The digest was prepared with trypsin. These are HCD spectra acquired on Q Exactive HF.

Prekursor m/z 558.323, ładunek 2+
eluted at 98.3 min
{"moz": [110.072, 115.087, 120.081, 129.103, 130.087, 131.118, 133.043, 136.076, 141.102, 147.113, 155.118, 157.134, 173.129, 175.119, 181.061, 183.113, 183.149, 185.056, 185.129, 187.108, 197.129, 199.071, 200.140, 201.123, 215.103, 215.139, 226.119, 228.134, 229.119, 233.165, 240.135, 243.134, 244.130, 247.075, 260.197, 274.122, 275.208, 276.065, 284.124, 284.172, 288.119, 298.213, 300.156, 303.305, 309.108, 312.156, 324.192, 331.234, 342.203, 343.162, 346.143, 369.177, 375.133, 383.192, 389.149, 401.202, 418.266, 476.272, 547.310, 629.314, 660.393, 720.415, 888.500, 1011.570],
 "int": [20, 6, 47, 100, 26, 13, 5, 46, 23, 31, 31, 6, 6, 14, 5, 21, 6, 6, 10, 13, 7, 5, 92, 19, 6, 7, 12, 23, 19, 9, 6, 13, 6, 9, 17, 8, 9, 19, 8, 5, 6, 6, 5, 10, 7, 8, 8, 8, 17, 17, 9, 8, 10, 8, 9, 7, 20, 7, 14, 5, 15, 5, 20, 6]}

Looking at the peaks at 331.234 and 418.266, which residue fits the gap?
The step is 87.032; serine (S) has residue mass 87.032 and matches it.

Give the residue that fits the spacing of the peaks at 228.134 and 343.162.
Delta = 115.028; match: aspartate (D) (residue mass 115.027).

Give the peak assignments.
129.103 y1-H2O
130.087 y1-NH3
147.113 y1
200.140 a2
228.134 b2
260.197 y2
288.119 ESA internal
331.234 y3
342.203 IDI internal
343.162 b3
401.202 LESA internal
418.266 y4
547.310 y5
660.393 y6
888.500 y8

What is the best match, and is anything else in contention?
NIDILESAIK (confident, 99%)

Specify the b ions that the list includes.
b2 and b3.

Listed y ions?
y1, y2, y3, y4, y5, y6 and y8.

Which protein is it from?
Vascular non-inflammatory molecule 3 (Vnn3, Q9QZ25), residues 57 to 66.

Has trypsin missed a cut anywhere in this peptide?
No.